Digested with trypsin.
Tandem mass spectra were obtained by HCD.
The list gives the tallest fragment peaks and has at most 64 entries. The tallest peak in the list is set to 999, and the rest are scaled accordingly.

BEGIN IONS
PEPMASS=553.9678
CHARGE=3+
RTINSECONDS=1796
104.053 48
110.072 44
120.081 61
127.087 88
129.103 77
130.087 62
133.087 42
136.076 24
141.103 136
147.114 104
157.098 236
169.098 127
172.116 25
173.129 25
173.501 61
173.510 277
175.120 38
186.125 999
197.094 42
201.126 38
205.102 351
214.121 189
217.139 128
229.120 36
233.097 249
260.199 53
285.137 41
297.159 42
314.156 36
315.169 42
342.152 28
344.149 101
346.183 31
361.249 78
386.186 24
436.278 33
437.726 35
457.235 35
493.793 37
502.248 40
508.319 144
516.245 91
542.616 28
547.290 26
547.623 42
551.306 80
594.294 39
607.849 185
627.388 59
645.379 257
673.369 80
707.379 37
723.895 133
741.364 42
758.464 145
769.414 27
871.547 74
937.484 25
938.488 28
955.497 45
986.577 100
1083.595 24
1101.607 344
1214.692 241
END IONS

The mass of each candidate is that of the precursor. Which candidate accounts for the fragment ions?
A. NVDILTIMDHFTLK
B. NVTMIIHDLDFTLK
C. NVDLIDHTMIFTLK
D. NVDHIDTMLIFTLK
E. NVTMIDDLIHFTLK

Answer: E

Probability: 0.99
Identified fragments:
mz,ion
147.114,y1
260.199,y2
361.249,y3
508.319,y4
645.379,y5
758.464,y6
871.547,y7
436.278,y7++
986.577,y8
493.793,y8++
1101.607,y9
551.306,y9++
1214.692,y10
607.849,y10++
673.369,y11++
723.895,y12++
214.121,b2
315.169,b3
129.103,y1-H2O
130.087,y1-NH3
1083.595,y9-H2O
197.094,b2-NH3
297.159,b3-H2O
186.125,a2
173.129,int(VT-CO)
201.126,int(VT)
205.102,int(TM-CO)
229.120,int(ID)
233.097,int(TM)
285.137,int(HF)
344.149,int(IDD)
346.183,int(TMI)
386.186,int(HFT)
457.235,int(IDDL)
104.053,immonium M
110.072,immonium H
120.081,immonium F